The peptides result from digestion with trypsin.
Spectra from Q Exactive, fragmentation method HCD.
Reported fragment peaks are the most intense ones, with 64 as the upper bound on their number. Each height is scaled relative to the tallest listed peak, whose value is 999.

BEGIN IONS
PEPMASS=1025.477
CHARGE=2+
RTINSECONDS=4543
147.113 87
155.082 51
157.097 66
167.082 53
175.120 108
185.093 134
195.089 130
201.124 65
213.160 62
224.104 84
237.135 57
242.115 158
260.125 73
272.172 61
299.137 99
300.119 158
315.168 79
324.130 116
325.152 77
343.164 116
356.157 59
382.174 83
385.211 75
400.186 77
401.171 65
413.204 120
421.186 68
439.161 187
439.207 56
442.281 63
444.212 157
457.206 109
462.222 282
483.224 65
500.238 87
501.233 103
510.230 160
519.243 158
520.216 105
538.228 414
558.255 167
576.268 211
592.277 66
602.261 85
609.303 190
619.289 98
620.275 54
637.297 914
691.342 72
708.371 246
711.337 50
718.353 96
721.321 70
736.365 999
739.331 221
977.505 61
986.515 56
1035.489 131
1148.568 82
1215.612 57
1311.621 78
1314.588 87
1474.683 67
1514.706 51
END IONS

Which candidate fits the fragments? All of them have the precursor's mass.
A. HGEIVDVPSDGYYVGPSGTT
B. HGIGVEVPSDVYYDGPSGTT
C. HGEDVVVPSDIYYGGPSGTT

Option: C; peptide: HGEDVVVPSDIYYGGPSGTT. Compare the matched b and y ions: 4 for A, 3 for B and 15 for C.

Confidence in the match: 0.99
Annotation:
internal-GP: 155.082
internal-PS-CO: 157.097
internal-PS-H2O: 167.082
internal-PS: 185.093
b2: 195.089
internal-GPS-H2O: 224.104
internal-GPS: 242.115
y3-H2O: 260.125
internal-GGPS: 299.137
internal-PSD: 300.119
b3: 324.130
internal-PSGT: 343.164
internal-GEDV: 401.171
internal-PSDI: 413.204
b4: 439.161
y5-H2O: 444.212
y5: 462.222
y6-H2O: 501.233
a5: 510.230
y6: 519.243
b5-H2O: 520.216
b5: 538.228
y7-H2O: 558.255
y7: 576.268
a6: 609.303
b6-H2O: 619.289
b6: 637.297
a7: 708.371
b7-H2O: 718.353
y8-H2O: 721.321
b7: 736.365
y8: 739.331
b10: 1035.489
b11: 1148.568
b12: 1311.621
y13: 1314.588
b13: 1474.683